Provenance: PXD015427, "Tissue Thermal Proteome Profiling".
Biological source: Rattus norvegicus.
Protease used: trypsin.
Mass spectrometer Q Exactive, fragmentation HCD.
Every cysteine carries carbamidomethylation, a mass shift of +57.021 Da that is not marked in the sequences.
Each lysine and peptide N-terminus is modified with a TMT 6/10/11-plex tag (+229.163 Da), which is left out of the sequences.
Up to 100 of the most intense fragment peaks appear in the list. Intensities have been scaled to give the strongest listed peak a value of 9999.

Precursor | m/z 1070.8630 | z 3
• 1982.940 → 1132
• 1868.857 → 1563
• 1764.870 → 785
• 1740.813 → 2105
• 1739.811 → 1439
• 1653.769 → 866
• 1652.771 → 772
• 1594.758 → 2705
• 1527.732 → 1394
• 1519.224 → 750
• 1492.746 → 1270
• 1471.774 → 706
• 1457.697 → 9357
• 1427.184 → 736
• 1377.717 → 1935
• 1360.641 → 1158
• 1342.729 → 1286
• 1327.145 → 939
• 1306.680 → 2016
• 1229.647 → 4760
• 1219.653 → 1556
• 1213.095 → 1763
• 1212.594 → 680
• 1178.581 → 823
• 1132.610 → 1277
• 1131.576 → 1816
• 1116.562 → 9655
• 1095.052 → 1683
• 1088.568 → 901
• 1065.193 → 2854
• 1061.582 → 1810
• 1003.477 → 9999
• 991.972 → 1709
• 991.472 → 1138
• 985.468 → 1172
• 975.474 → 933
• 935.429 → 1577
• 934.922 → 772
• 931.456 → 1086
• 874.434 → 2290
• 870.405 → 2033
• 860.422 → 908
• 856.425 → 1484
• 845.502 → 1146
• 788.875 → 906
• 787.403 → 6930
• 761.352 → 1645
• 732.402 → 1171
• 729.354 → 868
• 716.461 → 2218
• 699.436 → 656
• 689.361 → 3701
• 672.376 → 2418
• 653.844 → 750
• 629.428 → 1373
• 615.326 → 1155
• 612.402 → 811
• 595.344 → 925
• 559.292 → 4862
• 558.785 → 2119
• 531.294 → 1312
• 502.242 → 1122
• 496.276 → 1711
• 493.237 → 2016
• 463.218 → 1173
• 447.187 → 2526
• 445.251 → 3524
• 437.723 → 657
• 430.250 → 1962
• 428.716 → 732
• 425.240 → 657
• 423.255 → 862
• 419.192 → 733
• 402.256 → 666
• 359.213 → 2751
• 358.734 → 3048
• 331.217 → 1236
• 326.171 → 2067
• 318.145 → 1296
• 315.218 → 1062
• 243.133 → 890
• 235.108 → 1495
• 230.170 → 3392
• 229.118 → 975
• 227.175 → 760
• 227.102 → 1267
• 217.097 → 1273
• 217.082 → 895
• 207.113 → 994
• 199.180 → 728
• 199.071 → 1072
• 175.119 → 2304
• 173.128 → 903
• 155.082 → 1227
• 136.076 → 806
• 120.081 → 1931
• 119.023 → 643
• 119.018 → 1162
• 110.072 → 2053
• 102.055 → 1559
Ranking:
1. EAELDSELIIESCDASSASEESPKR 99%
Mass error: +0.6 ppm | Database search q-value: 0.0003
Explained peaks:
b7+	1003.477
b8+	1116.562
b5+	787.403
b3+	559.292
b9+	1229.647
y11++	689.361
whole tag	230.170
y4++	358.734
parent-NH3+++	1065.193
b1+	359.213
b4+	672.376
y1+	175.119
b6+	874.434
y4+	716.461
y14+ isotope	1740.813
y14++	870.405
y10+	1306.680
b2+	430.250
y11+	1377.717
y7+	1061.582
y20++ isotope	1213.095
y16++ isotope	991.972
y15++ isotope	935.429
y15+	1868.857
immonium E	102.055
y9+	1219.653
b6-H2O+	856.425
y14+	1739.811
y3+	629.428
y7++	531.294
b10+	1342.729
y8+	1132.610
y12+	1492.746
a1+	331.217
b7-H2O+	985.468
y5+	845.502
y16++	991.472
int(SE-H2O)	199.071
y3++	315.218
int(LD)	229.118
a8+	1088.568
int(SE)	217.082
int(EL)	243.133
y13+ isotope	1653.769
y5++	423.255
y3-NH3+	612.402
y13+	1652.771
y15++	934.922
int(LI)	227.175
y10++	653.844
int(LI-CO)	199.180
b11+	1471.774
y20++	1212.594
a2+	402.256
y4-NH3+	699.436